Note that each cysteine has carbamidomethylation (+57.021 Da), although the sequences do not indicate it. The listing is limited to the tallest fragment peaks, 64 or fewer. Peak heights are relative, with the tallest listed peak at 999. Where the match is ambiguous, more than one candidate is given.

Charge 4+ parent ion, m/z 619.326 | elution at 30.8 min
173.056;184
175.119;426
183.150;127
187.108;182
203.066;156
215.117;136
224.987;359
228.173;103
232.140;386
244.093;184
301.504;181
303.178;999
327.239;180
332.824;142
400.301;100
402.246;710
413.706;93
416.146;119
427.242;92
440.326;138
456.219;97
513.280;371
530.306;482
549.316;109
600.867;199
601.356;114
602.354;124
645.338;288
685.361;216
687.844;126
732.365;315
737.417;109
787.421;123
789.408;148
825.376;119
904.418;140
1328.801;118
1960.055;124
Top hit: KVVITKDETTIVDGAGDSDQVAGR - 0.90
Modified residues: none
Monoisotopic mass: 2473.2660 Da
Intensity explained: 64%
Backbone bonds with an ion: 11 of 23
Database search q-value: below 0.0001
Residues whose order the peaks leave open: K1-V2, T5-A15, G16-D17
Labelled peaks:
173.056;184 internal-DG
175.119;426 y1
183.150;127 none
187.108;182 none
203.066;156 internal-DS
215.117;136 y2-17
224.987;359 none
228.173;103 b2
232.140;386 y2
244.093;184 internal-DQ
301.504;181 none
303.178;999 y3
327.239;180 b3
332.824;142 none
400.301;100 none
402.246;710 y4
413.706;93 none
416.146;119 none
427.242;92 none
440.326;138 b4
456.219;97 none
513.280;371 y5-17
530.306;482 y5
549.316;109 b10-18^2
600.867;199 none
601.356;114 none
602.354;124 none
645.338;288 y6
685.361;216 none
687.844;126 none
732.365;315 y7
737.417;109 none
787.421;123 none
789.408;148 none
825.376;119 none
904.418;140 y9
1328.801;118 none
1960.055;124 none

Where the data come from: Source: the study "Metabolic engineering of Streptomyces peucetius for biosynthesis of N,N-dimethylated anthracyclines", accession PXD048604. Species of origin: Streptomyces peucetius subsp. caesius. Digestion protease: trypsin. The mass spectrometer used was Q Exactive HF, with HCD as the fragmentation method.